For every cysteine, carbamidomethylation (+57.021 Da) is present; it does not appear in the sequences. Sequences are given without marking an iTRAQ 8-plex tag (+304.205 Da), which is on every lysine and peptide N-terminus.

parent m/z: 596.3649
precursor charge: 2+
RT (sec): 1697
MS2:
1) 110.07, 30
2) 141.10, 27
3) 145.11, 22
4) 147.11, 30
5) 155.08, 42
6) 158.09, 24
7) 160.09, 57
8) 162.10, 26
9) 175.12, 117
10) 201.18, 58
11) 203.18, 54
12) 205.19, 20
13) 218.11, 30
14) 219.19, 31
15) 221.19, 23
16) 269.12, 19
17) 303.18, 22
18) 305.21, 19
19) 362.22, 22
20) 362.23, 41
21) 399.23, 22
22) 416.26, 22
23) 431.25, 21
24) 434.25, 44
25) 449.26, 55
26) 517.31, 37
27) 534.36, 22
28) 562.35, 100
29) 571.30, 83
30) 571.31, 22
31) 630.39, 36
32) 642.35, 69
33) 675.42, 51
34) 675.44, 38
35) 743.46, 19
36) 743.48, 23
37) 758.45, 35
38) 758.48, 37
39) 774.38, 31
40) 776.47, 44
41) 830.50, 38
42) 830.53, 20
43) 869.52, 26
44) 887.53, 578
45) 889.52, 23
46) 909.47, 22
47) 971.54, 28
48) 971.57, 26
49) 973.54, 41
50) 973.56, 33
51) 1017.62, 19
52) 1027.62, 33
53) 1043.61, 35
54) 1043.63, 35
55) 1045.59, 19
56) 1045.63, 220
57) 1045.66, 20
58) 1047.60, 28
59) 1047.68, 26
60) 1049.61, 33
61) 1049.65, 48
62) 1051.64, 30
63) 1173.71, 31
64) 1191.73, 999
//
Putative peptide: GSLLTLQR, high
Theoretical neutral mass: 1190.7290 Da; Share of listed intensity explained: 44%; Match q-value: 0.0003; Observed mass: 1190.715 Da; Order not fixed by the main ion series: none
Matched peaks: y1+ (175.12), y2+ (303.18), tag ion (305.21), b1+ (362.23), y3-NH3+ (399.23), y3+ (416.26), b2-H2O+ (431.25), b2+ (449.26), y4+ (517.31), a3+ (534.36), b3+ (562.35), y5+ (630.39), b4+ (675.44), y6+ (743.48), b5-H2O+ (758.48), b5+ (776.47), y7+ (830.50), b7+ (1017.62), parent+ (1191.73)

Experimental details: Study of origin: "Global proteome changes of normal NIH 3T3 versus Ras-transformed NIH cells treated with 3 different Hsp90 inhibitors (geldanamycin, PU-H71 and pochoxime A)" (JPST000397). The origin of the sample is Mus musculus. Sample details: material: cultured fibroblast cells; time: 24 h treatment; medium: DMEM with 10% fetal bovine serum; mixed in run: normal NIH-3T3 and Ras-transformed NIH-3T3 cells treated with vehicle (DMSO), geldanamycin, PU-H71 or pochoxime A. Peptides were produced with trypsin as the protease. Instrument | TripleTOF 5600.